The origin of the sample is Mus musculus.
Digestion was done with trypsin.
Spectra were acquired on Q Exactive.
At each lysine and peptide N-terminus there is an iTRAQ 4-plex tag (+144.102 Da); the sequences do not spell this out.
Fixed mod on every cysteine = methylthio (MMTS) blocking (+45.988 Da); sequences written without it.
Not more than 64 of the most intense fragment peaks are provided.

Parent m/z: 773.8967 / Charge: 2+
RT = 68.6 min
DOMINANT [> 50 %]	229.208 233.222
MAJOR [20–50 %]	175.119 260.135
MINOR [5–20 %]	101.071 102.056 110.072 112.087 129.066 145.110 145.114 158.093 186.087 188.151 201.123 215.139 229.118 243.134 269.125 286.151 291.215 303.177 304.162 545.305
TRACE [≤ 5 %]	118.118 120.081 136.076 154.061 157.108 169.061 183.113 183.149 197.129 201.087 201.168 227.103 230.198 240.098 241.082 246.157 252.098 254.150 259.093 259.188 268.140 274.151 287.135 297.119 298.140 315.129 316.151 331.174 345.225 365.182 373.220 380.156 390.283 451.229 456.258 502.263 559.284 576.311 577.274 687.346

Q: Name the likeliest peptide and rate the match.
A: DLEGQLSDLEQR
Reliability: 0.99

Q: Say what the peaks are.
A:
| m/z | ion |
|---|---|
| 101.07 | Q immonium |
| 102.06 | E immonium |
| 112.09 | R-NH3 immonium |
| 145.11 | whole tag |
| 157.11 | y_1-H2O |
| 158.09 | y_1-NH3 |
| 175.12 | y_1 |
| 260.14 | b_1 |
| 286.15 | y_2-NH3 |
| 297.12 | int(EGQ-H2O) |
| 298.14 | int(LSD-H2O) |
| 303.18 | y_2 |
| 315.13 | int(EGQ) |
| 316.15 | int(LSD) |
| 345.23 | a_2 |
| 365.18 | y_6-H2O++ |
| 373.22 | b_2 |
| 502.26 | b_3 |
| 545.31 | y_4 |
| 559.28 | b_4 |
| 687.35 | b_5 |

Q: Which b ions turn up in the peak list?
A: b1, b2, b3, b4 and b5.

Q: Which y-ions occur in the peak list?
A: y1, y2 and y4.

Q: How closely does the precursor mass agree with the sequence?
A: Calculated m/z 773.8951 implies an error of +2.1 ppm.

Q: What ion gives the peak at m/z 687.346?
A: The peak at m/z 687.346 belongs to b_5, i.e. the first 5 residues (DLEGQ), charge 1+.